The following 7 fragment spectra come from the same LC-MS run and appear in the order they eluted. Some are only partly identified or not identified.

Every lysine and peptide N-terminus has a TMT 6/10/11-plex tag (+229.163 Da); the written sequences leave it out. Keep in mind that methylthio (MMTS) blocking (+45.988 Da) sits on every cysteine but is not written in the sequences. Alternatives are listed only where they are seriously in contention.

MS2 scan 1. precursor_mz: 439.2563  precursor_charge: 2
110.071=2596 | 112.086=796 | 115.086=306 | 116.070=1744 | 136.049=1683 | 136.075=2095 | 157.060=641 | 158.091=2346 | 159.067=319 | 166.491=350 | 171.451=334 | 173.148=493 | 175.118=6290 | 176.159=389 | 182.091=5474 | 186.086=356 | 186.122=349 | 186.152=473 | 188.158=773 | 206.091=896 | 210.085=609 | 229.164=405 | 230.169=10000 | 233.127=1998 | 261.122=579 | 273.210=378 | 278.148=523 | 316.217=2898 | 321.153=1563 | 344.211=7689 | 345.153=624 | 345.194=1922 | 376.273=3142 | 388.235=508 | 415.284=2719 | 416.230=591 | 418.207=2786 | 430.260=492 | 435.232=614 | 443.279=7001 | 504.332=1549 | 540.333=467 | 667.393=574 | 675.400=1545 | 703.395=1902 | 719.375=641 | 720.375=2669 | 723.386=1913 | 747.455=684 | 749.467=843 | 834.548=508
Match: none found

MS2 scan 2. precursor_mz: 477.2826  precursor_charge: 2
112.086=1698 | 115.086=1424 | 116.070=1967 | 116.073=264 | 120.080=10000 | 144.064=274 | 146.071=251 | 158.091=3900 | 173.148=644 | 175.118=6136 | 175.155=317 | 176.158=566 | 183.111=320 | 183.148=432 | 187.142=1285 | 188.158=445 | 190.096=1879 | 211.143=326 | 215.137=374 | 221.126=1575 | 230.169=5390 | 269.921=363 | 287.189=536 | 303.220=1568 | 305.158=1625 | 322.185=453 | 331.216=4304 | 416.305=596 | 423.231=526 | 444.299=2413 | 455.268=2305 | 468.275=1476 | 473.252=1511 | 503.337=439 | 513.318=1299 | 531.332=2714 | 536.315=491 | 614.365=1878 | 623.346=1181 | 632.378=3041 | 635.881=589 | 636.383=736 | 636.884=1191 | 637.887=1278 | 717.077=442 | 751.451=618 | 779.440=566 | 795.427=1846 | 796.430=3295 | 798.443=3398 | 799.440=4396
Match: no confident match

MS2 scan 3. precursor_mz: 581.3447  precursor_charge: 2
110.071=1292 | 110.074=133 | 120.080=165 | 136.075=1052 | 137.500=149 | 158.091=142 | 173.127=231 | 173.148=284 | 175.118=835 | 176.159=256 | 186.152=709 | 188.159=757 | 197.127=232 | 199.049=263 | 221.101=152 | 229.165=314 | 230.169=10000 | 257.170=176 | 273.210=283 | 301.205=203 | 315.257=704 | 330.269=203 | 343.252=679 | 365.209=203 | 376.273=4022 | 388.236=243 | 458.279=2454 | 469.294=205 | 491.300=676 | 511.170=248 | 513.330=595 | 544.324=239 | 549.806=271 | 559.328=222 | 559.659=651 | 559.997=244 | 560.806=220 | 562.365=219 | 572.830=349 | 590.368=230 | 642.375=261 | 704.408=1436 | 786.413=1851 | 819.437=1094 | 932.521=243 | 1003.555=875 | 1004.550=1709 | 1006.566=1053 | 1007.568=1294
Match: unknown

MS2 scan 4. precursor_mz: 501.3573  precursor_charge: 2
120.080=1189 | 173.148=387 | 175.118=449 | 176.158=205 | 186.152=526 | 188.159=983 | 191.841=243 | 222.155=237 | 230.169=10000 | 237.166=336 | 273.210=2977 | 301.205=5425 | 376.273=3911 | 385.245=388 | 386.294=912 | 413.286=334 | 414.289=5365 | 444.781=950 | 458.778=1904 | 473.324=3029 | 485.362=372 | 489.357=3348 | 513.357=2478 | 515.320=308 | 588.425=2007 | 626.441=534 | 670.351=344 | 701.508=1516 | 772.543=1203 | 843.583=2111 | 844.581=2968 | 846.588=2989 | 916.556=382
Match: unidentified

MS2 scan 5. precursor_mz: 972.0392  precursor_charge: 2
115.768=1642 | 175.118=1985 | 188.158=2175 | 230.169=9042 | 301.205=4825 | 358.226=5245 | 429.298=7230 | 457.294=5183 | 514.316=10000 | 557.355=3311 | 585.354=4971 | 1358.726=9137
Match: not identified

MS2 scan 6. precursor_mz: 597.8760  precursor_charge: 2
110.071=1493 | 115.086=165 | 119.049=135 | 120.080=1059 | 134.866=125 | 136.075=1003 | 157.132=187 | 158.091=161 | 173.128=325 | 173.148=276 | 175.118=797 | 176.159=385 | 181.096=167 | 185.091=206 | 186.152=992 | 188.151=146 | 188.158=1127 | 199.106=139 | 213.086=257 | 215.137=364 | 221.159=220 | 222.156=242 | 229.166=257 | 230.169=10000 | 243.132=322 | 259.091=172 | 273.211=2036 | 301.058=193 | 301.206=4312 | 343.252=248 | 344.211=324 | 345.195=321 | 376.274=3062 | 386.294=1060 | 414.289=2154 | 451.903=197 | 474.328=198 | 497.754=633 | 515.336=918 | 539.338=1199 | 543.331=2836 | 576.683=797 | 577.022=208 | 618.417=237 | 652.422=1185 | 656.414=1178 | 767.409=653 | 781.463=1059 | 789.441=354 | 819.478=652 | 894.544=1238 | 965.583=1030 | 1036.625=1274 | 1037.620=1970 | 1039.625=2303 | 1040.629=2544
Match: no reliable match

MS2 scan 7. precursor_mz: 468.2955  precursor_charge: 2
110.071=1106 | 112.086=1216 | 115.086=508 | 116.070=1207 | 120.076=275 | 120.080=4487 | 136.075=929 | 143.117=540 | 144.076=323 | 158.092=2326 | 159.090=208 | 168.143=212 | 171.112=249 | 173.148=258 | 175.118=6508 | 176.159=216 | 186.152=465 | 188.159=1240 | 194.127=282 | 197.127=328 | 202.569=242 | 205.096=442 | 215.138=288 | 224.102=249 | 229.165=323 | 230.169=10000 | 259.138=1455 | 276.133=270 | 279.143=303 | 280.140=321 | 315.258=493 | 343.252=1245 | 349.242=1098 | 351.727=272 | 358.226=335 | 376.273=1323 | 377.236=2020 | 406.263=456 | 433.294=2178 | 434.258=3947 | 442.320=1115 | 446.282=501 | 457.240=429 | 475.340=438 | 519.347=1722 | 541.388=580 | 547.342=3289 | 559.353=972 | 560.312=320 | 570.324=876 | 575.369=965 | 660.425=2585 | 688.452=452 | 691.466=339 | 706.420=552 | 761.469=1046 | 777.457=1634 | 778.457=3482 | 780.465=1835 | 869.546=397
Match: unidentified

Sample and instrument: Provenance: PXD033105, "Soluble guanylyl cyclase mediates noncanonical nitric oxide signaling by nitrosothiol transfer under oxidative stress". Species listed for the study: Mus musculus and Rattus norvegicus. Proteins digested with trypsin, TMT 10-plex labelled, pooled, high-pH RP fractionated; biotinylated (formerly S-nitrosated) peptides enriched by avidin affinity; nano-LC C18 on Orbitrap, data-dependent CID MS/MS. The protease used was trypsin. Spectra from Q Exactive HF.